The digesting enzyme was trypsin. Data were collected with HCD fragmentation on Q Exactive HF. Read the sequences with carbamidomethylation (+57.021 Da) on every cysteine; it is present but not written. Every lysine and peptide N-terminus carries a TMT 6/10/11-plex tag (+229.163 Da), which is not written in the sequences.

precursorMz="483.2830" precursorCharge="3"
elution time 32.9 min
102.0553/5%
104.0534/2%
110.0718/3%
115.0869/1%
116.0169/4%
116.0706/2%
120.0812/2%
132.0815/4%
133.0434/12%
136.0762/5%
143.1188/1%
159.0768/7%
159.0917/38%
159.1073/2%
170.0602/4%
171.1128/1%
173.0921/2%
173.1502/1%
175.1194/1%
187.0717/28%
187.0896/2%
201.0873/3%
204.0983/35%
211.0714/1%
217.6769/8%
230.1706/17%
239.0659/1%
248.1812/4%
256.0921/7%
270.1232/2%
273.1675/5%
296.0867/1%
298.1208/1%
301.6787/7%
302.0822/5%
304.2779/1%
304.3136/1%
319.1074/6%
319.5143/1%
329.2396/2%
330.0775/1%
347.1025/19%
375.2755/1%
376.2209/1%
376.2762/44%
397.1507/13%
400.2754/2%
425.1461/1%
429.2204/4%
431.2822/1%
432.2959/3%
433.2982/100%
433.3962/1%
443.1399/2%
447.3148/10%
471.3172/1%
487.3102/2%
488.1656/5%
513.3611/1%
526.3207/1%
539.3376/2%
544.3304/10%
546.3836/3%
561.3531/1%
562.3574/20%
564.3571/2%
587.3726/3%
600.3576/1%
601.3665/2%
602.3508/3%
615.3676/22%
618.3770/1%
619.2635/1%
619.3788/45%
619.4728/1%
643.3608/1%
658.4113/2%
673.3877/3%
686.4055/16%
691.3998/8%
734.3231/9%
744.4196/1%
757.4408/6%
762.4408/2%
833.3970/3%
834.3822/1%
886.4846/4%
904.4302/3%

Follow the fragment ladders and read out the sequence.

In neutral form, the 3+ precursor at m/z 483.2830 has a mass of 1446.827 Da.

Here is the y series, read from the C-terminus and starting from water plus a proton (19.018):
y1 376.2762: +357.2584 = K(+229.16)
y2 562.3574: +186.0812 = W
y3 691.3998: +129.0424 = E
y4 762.4408: +71.0410 = A
From the last y ion up to MH+: 685.39 = residues not identified by this step

b ladder from the N-terminus, baseline proton = 1.007:
b1 329.2396: +328.2323 = V with the terminal +229.16
b2 400.2754: +71.0358 = A
b3 487.3102: +87.0348 = S
b4 544.3304: +57.0202 = G
b5 615.3676: +71.0372 = A
b6 686.4055: +71.0379 = A
b7 757.4408: +71.0353 = A
b8 886.4846: +129.0438 = E
Gap from the last b ion to MH+ - H2O: 543.34 = perhaps K(+229.16) + W (order unknown)

Spectrum assigned to VASGAAAEWK (calc. 1446.824 Da).

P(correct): 0.99
Fragment assignments: 102.0553 (imm. E); 159.0917 (imm. W); 230.1706 (whole tag); 273.1675 (y2-NH3²⁺); 329.2396 (b1); 376.2762 (y1); 400.2754 (b2); 487.3102 (b3); 526.3207 (b4-H2O); 544.3304 (b4); 562.3574 (y2); 587.3726 (a5); 615.3676 (b5); 658.4113 (a6); 673.3877 (y3-H2O); 686.4055 (b6); 691.3998 (y3); 744.4196 (y4-H2O); 757.4408 (b7); 762.4408 (y4); 886.4846 (b8)